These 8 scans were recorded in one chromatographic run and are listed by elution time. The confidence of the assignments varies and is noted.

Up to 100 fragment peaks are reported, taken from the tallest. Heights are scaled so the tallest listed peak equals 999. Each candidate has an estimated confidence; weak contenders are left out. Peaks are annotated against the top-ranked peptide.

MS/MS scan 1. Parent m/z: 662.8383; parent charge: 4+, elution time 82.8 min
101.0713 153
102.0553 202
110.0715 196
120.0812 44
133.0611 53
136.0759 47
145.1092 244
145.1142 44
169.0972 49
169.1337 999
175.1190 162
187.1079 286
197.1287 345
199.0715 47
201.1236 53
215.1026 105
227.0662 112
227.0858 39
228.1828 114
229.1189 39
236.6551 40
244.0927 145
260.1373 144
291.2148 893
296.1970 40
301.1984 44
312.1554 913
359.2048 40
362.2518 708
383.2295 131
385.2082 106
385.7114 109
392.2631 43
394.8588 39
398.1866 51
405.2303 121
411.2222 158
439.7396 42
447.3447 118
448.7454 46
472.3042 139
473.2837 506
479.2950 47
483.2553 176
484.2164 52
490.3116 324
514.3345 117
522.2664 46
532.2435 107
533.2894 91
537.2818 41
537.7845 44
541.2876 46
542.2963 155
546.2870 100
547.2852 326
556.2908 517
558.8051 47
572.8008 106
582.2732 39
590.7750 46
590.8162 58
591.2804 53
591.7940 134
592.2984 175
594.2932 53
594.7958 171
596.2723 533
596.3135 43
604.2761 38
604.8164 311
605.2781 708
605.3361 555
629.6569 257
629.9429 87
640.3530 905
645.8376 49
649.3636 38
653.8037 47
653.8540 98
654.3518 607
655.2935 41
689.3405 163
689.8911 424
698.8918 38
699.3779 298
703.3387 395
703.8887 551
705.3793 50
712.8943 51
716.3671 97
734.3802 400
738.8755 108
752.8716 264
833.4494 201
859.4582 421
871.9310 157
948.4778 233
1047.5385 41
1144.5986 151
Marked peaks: 169.13 = internal-PV-CO | 312.16 = internal-PVD | 291.21 = y1 | 605.28 = b9++ | 362.25 = y2 | 654.35 = b11-H3PO4++ | 605.34 = y4 | 703.89 = b12-H3PO4++ | 596.27 = b9-H2O++ | 556.29 = b9-H3PO4++ | 473.28 = y3-NH3 | 859.46 = b15-H3PO4++ | 734.38 = y5 | 703.34 = b11++ | 197.13 = internal-PV | 490.31 = y3 | 604.82 = b10-H3PO4++ | 187.11 = internal-VD-CO | 752.87 = b12++ | 145.11 = intact tag | 948.48 = y7 | 102.06 = imm. E | 833.45 = y6 | 411.22 = internal-VPVD | 101.07 = imm. Q | 1144.60 = y9 | 244.09 = internal-DQ | 405.23 = b6-H3PO4++ | 514.33 = b3 | 532.24 = b8-H2O++ | 572.80 = y9++ | 215.10 = internal-VD | 716.37 = y5-H2O | 201.12 = internal-VE-CO | 653.80 = b10++ | 448.75 = b7-H3PO4++ | 1047.54 = y8 | 655.29 = internal-PVDVED | 296.20 = internal-PVV | 229.12 = internal-VE
Top hit: [iTRAQ4plex]-RGREPS[Phospho]SSQPVVPVDVEDQAK[iTRAQ4plex] - 0.80 or [iTRAQ4plex]-RGREPSS[Phospho]SQPVVPVDVEDQAK[iTRAQ4plex] - 0.20

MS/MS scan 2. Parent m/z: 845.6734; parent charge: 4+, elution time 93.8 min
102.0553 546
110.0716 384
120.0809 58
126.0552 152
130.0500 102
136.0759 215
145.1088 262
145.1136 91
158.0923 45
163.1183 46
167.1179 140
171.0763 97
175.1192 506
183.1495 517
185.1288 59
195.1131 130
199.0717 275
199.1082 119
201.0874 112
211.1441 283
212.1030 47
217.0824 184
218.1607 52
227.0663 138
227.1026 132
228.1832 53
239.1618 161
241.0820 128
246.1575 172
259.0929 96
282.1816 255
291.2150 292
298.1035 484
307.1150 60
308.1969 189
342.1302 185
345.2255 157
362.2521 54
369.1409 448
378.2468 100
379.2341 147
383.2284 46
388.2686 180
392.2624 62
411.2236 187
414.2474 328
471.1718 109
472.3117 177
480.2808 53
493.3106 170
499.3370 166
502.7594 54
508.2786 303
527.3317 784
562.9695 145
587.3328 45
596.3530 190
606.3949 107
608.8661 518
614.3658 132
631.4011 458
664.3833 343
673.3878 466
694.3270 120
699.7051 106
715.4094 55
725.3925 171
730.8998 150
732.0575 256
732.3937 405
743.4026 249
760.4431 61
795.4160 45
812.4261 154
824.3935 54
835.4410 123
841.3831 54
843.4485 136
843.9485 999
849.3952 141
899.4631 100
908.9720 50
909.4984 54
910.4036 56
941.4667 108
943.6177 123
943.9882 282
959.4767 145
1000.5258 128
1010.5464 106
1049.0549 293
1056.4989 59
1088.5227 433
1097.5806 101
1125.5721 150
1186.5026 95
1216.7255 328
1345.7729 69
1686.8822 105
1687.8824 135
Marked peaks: 843.95 = y12++ | 527.33 = b4-H3PO4 | 102.06 = imm. E | 608.87 = y8++ | 183.15 = internal-PL-CO | 175.12 = y1 | 673.39 = y9++ | 631.40 = y4 | 1088.52 = b9-H3PO4 | 732.39 = y17+++ isotope | 664.38 = y9-H2O++ | 414.25 = b3-H3PO4 | 1216.73 = y8 | 508.28 = internal-PPLAE | 1049.05 = y16++ | 211.14 = internal-PL | 943.99 = y14++ | 199.07 = internal-SE-H2O | 145.11 = intact tag | 732.06 = y17+++ | 282.18 = internal-PLA | 743.40 = b6-H3PO4 | 308.20 = internal-PPL | 411.22 = internal-PLAE | 342.13 = internal-PED | 217.08 = internal-SE | 246.16 = b1 | 345.23 = b2 | 730.90 = y10++ | 379.23 = internal-PPLA | 562.97 = y12+++ | 959.48 = b8-H3PO4 | 167.12 = internal-PP-CO | 1687.88 = y12 isotope | 227.10 = internal-EP | 614.37 = b5-H3PO4 | 195.11 = internal-PP | 241.08 = internal-EE-H2O | 1000.53 = y15++ | 835.44 = y12-NH3++ | 694.33 = b5-H2O | 199.11 = internal-EP-CO | 201.09 = internal-AE | 471.17 = internal-EPED | 699.71 = y16+++ | 1686.88 = y12 | 1097.58 = y17++ | 899.46 = y13-H2O++ | 259.09 = internal-EE | 1186.50 = b9 | 1345.77 = y9 | 760.44 = y5 | 185.13 = internal-LA | 910.40 = b7-H2O | 841.38 = b6 | 218.16 = a1 | 158.09 = y1-NH3 | 795.42 = y11++
Top hit: [iTRAQ4plex]-TVS[Phospho]ISESEEPPLAEPEDEPSK[iTRAQ4plex]EPSK[iTRAQ4plex]R - 0.98

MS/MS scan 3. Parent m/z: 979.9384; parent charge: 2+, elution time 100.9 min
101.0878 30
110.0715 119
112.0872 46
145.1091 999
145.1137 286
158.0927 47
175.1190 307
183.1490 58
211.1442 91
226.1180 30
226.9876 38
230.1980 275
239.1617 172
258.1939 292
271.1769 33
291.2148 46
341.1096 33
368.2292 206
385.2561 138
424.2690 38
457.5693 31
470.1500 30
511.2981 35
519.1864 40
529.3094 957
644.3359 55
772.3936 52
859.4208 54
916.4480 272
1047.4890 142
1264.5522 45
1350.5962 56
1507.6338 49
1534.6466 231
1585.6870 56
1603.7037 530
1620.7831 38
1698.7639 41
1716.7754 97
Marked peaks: 145.11 = intact tag | 529.31 = y5 | 1603.70 = y16-H3PO4 | 175.12 = y1 | 258.19 = b1 | 230.20 = a1 | 916.45 = y9 | 368.23 = y3-NH3 | 1047.49 = y10 | 385.26 = y3 | 211.14 = internal-PL | 183.15 = internal-PL-CO | 1350.60 = y13 | 644.34 = y6 | 859.42 = y8 | 772.39 = y7 | 158.09 = y1-NH3 | 112.09 = imm. R-NH3 | 424.27 = b3-H3PO4 | 511.30 = b4-H3PO4 | 271.18 = y2-NH3
Top hit: [iTRAQ4plex]-LPS[Phospho]SSSEMGSQDGSPLR - 0.65 or [iTRAQ4plex]-LPSS[Phospho]SSEMGSQDGSPLR - 0.35

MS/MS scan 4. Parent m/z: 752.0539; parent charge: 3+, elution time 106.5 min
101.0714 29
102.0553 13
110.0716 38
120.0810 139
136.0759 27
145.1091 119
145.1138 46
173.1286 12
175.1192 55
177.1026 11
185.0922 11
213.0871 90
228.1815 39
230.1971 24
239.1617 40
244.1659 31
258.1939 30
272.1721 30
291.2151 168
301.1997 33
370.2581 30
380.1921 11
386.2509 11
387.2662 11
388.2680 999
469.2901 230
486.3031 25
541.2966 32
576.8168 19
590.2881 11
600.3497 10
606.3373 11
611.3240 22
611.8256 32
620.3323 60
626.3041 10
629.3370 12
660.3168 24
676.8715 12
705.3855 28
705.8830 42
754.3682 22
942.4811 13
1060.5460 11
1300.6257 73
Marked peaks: 388.27 = y2 | 469.29 = b3-H3PO4 | 291.22 = y1 | 120.08 = imm. F | 145.11 = intact tag | 213.09 = internal-PD | 620.33 = b11-H3PO4++ | 705.88 = b13-H3PO4++ isotope | 541.30 = b9-H3PO4++ | 258.19 = b1 | 370.26 = y2-H2O | 101.07 = imm. Q | 705.39 = b13-H3PO4++ | 660.32 = b11-H2O++ | 230.20 = a1 | 754.37 = b13++ | 576.82 = b10-H3PO4++ | 676.87 = b12-H3PO4++ | 590.29 = b9++ | 185.09 = internal-PD-CO | 386.25 = b2 | 600.35 = y4
Top hit: [iTRAQ4plex]-LQT[Phospho]PGRSSQASLGFPDPK[iTRAQ4plex] - 0.90 or [iTRAQ4plex]-LQTPGRS[Phospho]SQASLGFPDPK[iTRAQ4plex] - 0.05

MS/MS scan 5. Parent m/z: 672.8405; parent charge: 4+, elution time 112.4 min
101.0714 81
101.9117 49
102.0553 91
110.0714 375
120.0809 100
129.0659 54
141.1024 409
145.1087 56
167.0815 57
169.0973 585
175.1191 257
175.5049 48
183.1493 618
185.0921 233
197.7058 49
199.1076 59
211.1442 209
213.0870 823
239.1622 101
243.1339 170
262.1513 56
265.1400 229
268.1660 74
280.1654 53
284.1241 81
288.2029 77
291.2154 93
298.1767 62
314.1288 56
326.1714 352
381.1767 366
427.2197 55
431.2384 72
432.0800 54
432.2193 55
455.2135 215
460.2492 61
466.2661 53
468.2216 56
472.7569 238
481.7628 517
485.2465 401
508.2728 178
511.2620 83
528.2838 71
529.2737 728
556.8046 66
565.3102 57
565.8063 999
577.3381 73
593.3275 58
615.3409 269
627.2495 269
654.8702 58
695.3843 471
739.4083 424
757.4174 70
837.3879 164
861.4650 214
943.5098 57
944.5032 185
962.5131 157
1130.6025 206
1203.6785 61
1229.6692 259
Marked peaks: 565.81 = b8++ | 213.09 = internal-PD | 529.27 = y5-H3PO4 | 183.15 = internal-PI-CO | 169.10 = internal-PA | 481.76 = b6++ | 739.41 = y7-H3PO4 | 141.10 = internal-PA-CO | 381.18 = internal-PAPD | 326.17 = internal-PDL | 615.34 = b9++ | 627.25 = y5 | 1229.67 = b9 | 175.12 = y1 | 472.76 = b6-H2O++ | 185.09 = internal-PD-CO | 265.14 = y5-H3PO4++ | 455.21 = internal-PDLE | 861.47 = b5 | 211.14 = internal-PI | 1130.60 = b8 | 944.50 = b6-H2O | 243.13 = internal-LE | 837.39 = y7 | 962.51 = b6 | 102.06 = imm. E | 101.07 = imm. Q | 284.12 = internal-APD | 268.17 = internal-PAV | 431.24 = b5++ | 556.80 = b8-H2O++ | 199.11 = internal-TP | 314.13 = y5++ | 145.11 = intact tag | 262.15 = y2 | 432.22 = y4-H3PO4
Top hit: [iTRAQ4plex]-K[iTRAQ4plex]DNSQTPAVPAPDLEPIPS[Phospho]TSR - 0.50 or [iTRAQ4plex]-K[iTRAQ4plex]DNSQTPAVPAPDLEPIPST[Phospho]SR - 0.25 or [iTRAQ4plex]-K[iTRAQ4plex]DNSQTPAVPAPDLEPIPSTS[Phospho]R - 0.15

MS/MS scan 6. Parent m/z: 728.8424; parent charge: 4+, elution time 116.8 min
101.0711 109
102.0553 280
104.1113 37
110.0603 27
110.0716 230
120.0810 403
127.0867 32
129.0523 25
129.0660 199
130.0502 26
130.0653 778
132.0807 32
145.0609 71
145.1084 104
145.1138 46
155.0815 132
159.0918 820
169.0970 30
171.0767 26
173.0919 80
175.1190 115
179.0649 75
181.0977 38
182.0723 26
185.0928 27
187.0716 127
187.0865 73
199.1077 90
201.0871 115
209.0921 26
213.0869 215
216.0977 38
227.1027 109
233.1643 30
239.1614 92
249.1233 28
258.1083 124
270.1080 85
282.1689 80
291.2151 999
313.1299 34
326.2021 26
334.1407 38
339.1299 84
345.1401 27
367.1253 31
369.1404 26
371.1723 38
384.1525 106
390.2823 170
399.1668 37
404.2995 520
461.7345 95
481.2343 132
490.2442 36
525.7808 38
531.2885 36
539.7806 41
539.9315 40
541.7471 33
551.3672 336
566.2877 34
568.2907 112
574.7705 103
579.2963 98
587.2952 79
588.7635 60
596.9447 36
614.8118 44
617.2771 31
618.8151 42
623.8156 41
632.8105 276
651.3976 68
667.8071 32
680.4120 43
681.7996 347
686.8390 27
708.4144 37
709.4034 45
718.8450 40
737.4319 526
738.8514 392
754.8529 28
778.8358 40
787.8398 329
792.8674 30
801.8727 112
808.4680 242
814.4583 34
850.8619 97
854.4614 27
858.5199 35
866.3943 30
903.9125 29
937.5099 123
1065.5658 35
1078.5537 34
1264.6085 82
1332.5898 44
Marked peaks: 291.22 = y1 | 159.09 = imm. W | 737.43 = y5 | 404.30 = y2 | 120.08 = imm. F | 738.85 = b13-H3PO4++ | 681.80 = b11++ | 551.37 = y3 | 787.84 = b13++ | 102.06 = imm. E | 632.81 = b11-H3PO4++ | 808.47 = y6 | 110.07 = imm. H | 213.09 = internal-PD | 129.07 = internal-GA | 187.07 = internal-GE | 258.11 = internal-GAE | 937.51 = y7 | 201.09 = internal-AE | 568.29 = b10-H3PO4++ | 227.10 = internal-EP | 101.07 = imm. Q | 145.11 = intact tag | 461.73 = b7-H3PO4++ | 199.11 = internal-EP-CO | 1264.61 = b11-H3PO4 | 282.17 = b1 | 173.09 = internal-AE-CO | 145.06 = internal-SG | 588.76 = b9++ | 680.41 = y4 | 539.78 = b9-H3PO4++ | 778.84 = b13-H2O++ | 718.85 = y12-NH3++ | 334.14 = internal-GEF | 216.10 = internal-SGA | 399.17 = internal-PDW | 490.24 = b8-H3PO4++ | 1065.57 = y9 | 1078.55 = b9-H3PO4 | 617.28 = b10++ | 903.91 = b16-H3PO4++ | 345.14 = internal-SGAE | 185.09 = internal-PD-CO | 209.09 = internal-EP-H2O
Top hit: [iTRAQ4plex]-HS[Phospho]QARESGVGEPDWSGAEAGEFLK[iTRAQ4plex] - 0.70 or [iTRAQ4plex]-HSQARES[Phospho]GVGEPDWSGAEAGEFLK[iTRAQ4plex] - 0.25

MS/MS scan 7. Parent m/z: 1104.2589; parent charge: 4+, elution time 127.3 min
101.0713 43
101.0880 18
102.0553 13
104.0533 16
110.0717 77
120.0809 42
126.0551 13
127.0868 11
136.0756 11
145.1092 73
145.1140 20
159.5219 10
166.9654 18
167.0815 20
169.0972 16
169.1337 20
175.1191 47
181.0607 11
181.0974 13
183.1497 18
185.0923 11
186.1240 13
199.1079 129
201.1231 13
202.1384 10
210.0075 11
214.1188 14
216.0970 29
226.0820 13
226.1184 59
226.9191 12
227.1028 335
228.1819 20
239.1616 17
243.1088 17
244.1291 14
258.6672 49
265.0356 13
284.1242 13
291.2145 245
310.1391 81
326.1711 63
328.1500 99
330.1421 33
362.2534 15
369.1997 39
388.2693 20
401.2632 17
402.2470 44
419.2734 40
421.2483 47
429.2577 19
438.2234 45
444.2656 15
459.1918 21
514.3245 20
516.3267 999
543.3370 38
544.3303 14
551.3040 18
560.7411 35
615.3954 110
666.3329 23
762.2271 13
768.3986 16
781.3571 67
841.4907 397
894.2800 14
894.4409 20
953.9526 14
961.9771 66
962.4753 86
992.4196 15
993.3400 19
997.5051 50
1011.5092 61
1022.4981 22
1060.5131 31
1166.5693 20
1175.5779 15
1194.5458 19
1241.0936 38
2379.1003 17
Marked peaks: 516.33 = y3 | 841.49 = y6 | 227.10 = internal-PE | 291.21 = y1 | 199.11 = internal-PT | 615.40 = y4 | 328.15 = internal-PTE | 962.48 = b16-H3PO4++ isotope | 310.14 = internal-PTE-H2O | 110.07 = imm. H | 145.11 = intact tag | 781.36 = b6-H3PO4 | 961.98 = b16-H3PO4++ | 326.17 = internal-VPE | 1011.51 = b17-H3PO4++ | 226.12 = internal-PQ | 258.67 = y3++ | 421.25 = y6++ | 438.22 = b3-H3PO4 | 402.25 = y2-NH3 | 101.07 = imm. Q | 419.27 = y2 | 369.20 = b2 | 543.34 = internal-VGK[iTRAQ4plex]N | 560.74 = b8++ | 666.33 = b5-H3PO4 | 1022.50 = b8-H3PO4 | 459.19 = internal-PTEM | 894.44 = b7-H3PO4 | 1194.55 = b10-H3PO4 | 551.30 = b4-H3PO4 | 243.11 = internal-QN | 401.26 = y2-H2O | 104.05 = imm. M | 444.27 = internal-GK[iTRAQ4plex]N | 992.42 = b7 | 214.12 = internal-NV | 102.06 = imm. E | 181.10 = internal-PT-H2O | 186.12 = internal-NV-CO
Top hit: [iTRAQ4plex]-SHS[Phospho]LDDLQGDADVGK[iTRAQ4plex]NVPTEMPETC[Carbamidomethyl]S[Phospho]QNVPEVPQK[iTRAQ4plex] - 0.40 or [iTRAQ4plex]-SHS[Phospho]LDDLQGDADVGK[iTRAQ4plex]NVPTEMPET[Phospho]C[Carbamidomethyl]SQNVPEVPQK[iTRAQ4plex] - 0.25 or [iTRAQ4plex]-SHS[Phospho]LDDLQGDADVGK[iTRAQ4plex]NVPT[Phospho]EMPETC[Carbamidomethyl]SQNVPEVPQK[iTRAQ4plex] - 0.20

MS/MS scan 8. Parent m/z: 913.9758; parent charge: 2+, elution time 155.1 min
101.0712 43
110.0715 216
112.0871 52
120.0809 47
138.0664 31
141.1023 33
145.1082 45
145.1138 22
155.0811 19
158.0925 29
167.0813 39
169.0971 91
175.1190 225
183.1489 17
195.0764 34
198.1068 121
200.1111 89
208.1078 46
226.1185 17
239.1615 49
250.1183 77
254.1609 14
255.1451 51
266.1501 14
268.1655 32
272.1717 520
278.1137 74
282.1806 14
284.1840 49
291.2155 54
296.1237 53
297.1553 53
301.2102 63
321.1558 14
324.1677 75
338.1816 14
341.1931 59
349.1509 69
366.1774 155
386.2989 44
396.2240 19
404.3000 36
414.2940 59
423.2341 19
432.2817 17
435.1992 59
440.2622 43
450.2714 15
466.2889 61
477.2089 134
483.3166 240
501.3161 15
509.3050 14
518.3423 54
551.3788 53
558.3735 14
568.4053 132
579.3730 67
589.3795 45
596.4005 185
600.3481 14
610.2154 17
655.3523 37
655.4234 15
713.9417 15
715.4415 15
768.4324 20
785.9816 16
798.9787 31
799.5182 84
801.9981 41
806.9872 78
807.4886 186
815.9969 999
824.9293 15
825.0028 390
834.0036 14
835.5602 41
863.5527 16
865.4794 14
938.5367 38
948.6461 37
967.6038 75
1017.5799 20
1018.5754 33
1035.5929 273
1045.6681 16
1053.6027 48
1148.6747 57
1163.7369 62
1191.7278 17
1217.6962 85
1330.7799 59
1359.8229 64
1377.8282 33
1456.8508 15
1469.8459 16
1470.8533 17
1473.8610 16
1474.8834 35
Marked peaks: 799.52 = y6 | 967.60 = y8 | 518.34 = y3 | 291.22 = y1 | 296.12 = b3-H3PO4 | 145.11 = intact tag | 589.38 = y4 | 101.07 = imm. Q | 404.30 = y2 | 501.32 = y3-NH3
Top hit: [Acetyl]-SS[Phospho]PAQPAVPAPLANLK[iTRAQ4plex] - 0.45 or [Acetyl]-S[Phospho]SPAQPAVPAPLANLK[iTRAQ4plex] - 0.25

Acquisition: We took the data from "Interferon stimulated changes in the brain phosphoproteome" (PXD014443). Sample from Mus musculus. Sample details: material: primary astrocytes; extract: singly phosphorylated peptides; fraction: 2. The peptides come from proteins digested with trypsin. Instrument used: Q Exactive.